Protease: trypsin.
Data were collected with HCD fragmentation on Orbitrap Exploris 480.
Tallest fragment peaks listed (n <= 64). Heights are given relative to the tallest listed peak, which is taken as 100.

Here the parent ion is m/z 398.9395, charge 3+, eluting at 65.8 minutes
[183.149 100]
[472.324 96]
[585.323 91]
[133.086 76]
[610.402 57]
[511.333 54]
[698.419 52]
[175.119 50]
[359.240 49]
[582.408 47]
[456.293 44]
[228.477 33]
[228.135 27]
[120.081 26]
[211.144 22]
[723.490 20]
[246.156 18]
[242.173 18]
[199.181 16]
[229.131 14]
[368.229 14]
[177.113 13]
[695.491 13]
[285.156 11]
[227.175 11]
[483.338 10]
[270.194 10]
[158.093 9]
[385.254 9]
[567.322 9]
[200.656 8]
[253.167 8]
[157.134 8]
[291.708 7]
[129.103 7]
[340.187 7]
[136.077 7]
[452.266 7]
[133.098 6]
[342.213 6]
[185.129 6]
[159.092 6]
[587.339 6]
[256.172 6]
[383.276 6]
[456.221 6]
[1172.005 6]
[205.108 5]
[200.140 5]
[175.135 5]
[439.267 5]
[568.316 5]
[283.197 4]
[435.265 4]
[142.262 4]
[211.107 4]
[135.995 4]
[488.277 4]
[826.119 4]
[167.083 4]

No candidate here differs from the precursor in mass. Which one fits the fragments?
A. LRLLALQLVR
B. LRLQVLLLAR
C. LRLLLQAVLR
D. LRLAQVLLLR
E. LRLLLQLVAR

B, namely LRLQVLLLAR.

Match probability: 0.99
Marked peaks: 158.093 y1-NH3, 175.119 y1, 229.131 y2-NH3, 246.156 y2, 253.167 b2-NH3, 256.172 b4 2+, 270.194 b2, 342.213 y3-NH3, 359.240 y3, 383.276 b3, 472.324 y4, 483.338 a4, 511.333 b4, 582.408 a5, 610.402 b5, 695.491 a6, 723.490 b6